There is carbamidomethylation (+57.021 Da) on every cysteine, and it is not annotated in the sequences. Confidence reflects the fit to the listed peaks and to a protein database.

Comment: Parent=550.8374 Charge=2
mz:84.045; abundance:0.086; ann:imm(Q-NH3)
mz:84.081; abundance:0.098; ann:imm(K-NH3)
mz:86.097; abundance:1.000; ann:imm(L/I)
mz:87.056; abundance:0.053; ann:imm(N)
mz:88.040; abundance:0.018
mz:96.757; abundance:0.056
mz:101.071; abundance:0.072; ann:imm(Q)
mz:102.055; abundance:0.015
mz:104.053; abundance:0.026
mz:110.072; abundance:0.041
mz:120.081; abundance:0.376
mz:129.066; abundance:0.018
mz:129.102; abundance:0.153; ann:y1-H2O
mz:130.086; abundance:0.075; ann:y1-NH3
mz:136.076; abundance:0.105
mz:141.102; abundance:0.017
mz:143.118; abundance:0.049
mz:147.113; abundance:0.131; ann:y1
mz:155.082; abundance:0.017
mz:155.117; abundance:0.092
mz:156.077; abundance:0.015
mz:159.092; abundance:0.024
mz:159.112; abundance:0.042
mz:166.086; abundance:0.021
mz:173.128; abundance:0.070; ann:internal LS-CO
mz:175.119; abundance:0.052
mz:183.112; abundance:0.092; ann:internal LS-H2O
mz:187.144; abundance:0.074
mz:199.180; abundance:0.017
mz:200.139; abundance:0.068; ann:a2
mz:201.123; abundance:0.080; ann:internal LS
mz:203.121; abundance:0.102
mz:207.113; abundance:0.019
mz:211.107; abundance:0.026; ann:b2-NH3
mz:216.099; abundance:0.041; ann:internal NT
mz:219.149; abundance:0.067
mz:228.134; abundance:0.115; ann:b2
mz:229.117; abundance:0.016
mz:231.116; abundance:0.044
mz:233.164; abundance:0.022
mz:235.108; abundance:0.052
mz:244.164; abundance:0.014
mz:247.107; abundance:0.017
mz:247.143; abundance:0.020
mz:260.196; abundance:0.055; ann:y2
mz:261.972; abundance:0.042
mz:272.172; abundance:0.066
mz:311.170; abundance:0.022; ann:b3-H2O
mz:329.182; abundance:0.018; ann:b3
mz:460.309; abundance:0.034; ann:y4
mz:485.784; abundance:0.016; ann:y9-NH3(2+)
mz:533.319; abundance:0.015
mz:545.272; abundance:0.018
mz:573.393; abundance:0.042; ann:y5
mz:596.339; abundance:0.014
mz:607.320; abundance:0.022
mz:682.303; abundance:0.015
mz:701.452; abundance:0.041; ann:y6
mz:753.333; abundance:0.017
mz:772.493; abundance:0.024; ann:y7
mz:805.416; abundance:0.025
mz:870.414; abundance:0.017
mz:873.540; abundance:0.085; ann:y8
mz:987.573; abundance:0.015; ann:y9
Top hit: INTAQLSLLK
Match confidence: confident
Mods: none
Calculated mass: 1099.6601 Da
Error: +0.1 ppm
Share of listed intensity explained: 60%
Bond coverage: 8 of 9
Precursor neutral mass: 1099.660 Da

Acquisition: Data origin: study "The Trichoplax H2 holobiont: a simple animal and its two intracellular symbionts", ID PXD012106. The sample originates from Trichoplax sp. H2. Sample conditions: material: whole animals. The peptides result from digestion with trypsin. Spectra from Q Exactive, fragmentation method HCD.